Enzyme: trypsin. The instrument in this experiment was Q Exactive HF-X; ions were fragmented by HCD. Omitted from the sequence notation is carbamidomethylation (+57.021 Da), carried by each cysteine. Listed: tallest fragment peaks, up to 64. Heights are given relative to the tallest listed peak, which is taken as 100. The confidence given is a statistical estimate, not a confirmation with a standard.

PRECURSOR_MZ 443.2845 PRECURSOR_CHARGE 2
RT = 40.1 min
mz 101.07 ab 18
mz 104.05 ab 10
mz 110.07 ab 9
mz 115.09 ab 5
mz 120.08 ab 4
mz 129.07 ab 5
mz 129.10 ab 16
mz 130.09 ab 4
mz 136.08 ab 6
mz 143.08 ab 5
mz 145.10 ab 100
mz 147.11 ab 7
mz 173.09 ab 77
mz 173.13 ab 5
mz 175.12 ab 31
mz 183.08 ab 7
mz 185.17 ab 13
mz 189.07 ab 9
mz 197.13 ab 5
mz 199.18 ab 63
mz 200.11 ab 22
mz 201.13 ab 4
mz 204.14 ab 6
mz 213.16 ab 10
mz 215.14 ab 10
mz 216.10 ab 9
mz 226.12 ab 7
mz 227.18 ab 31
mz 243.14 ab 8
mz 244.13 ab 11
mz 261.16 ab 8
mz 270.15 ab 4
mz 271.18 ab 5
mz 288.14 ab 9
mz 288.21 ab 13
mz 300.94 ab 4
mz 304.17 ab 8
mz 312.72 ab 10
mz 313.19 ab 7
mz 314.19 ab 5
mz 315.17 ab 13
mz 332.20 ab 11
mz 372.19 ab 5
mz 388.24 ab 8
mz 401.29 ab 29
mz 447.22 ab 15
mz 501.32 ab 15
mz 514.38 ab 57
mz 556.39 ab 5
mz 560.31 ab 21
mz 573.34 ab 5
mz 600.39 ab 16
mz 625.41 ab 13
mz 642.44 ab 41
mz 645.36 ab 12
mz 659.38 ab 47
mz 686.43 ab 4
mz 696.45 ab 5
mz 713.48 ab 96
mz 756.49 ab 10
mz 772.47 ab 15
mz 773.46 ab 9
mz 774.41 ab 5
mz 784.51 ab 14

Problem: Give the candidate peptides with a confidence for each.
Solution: TAAQIILR
Estimated probability: 99%

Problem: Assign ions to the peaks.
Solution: {"101.07": "immonium Q", "115.09": "internal AA-CO", "143.08": "internal AA", "145.10": "a2", "173.09": "b2", "175.12": "y1", "199.18": "internal II-CO", "200.11": "internal AQ", "226.12": "b3-H2O", "227.18": "internal II", "244.13": "b3", "271.18": "y2-NH3", "288.21": "y2", "372.19": "b4", "401.29": "y3", "514.38": "y4", "625.41": "y5-NH3", "642.44": "y5", "696.45": "y6-NH3", "713.48": "y6", "784.51": "y7"}

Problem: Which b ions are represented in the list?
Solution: b2, b3 and b4.

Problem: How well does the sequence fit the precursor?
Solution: Calculated m/z: 443.2795; error: +11.4 ppm.

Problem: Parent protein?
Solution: Aldo/keto reductase (CKN69_08495, A0A7Z8CY08, Carnobacterium divergens), residues 214 to 221 (shared; other genes: 1).

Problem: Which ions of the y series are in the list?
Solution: y1, y2, y3, y4, y5, y6 and y7.